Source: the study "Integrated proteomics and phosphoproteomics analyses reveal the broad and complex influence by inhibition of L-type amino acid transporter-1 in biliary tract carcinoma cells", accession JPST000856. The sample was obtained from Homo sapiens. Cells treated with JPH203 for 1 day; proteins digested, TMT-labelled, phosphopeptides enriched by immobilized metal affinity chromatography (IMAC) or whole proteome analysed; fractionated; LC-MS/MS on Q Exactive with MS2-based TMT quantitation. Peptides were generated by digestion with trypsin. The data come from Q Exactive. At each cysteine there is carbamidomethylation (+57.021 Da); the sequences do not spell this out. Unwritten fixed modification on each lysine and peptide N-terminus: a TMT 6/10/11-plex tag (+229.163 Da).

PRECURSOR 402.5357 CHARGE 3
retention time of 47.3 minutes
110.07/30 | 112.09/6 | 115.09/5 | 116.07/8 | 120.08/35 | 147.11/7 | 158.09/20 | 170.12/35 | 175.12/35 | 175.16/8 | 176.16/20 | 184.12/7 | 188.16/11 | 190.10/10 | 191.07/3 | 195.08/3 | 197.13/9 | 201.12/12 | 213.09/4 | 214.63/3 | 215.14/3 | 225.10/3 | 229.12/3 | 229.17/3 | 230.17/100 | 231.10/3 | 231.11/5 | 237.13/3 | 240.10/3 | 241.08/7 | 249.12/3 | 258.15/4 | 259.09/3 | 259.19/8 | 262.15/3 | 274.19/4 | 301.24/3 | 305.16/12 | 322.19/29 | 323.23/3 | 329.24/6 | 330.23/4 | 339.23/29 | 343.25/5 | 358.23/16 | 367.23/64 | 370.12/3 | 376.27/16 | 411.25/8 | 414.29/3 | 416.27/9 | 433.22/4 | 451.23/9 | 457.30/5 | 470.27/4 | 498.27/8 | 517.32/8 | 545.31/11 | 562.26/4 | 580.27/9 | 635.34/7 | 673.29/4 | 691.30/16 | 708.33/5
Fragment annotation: imm(H) 110.07 | imm(R-NH3) 112.09 | imm(F) 120.08 | y1-NH3+ 158.09 | y1+ 175.12 | b1++ 184.12 | cleaved tag 230.17 | int. EE-CO 231.10 | int. EE-H2O 241.08 | int. EE 259.09 | y2-NH3+ 305.16 | y2+ 322.19 | a1+ 339.23 | b1+ 367.23 | y3-H2O+ 433.22 | y3+ 451.23 | a2+ 470.27 | b2+ 498.27 | y4-H2O+ 562.26 | y4+ 580.27 | y5-NH3+ 691.30 | y5+ 708.33
Suggested sequence: HMQEEFR
Estimated confidence: 99%
Alternatives: none found
Chemical formula: C49[13C]4H81N14[15N]O15S | Error: -0.8 ppm | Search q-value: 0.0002 | Protein: GPI ethanolamine phosphate transferase 3, catalytic subunit (PIGO, Q8TEQ8) | Location: 803-809 | Species: Homo sapiens | Stretches of unproven order: none